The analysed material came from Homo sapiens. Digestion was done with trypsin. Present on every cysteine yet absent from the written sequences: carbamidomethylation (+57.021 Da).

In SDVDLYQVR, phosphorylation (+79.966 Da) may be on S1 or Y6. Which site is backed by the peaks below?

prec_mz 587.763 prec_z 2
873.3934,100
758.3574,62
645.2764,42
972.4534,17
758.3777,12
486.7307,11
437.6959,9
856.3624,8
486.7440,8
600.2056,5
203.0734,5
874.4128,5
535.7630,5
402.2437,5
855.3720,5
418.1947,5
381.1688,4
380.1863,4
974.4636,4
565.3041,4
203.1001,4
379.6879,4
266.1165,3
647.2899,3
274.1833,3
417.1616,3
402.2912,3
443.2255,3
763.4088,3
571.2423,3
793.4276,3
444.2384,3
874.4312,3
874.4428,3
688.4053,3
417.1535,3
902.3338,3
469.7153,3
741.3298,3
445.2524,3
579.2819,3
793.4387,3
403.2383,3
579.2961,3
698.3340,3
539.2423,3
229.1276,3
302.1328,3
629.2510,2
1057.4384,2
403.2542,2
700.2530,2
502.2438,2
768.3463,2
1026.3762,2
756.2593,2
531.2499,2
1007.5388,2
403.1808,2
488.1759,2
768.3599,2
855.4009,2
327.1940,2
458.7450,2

It is on Y6, making the peptide SDVDLY[Phospho]QVR. With the modification on Y6 there is a fit to y4 at 645.2764, y5 at 758.3574 and y6 at 873.3934; with it on S1 there is not.

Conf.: 99%
Ions assigned: y2 = 274.1833; y3 = 402.2437; y4 = 645.2764; y5 = 758.3574; y5++ = 379.6879; y6 = 873.3934; y7 = 972.4534; y7++ = 486.7307; b3 = 302.1328; b4 = 417.1616; y5-NH3 = 741.3298; y6-H2O = 855.3720; y6-NH3 = 856.3624; internal DLY[Phospho]Q = 600.2056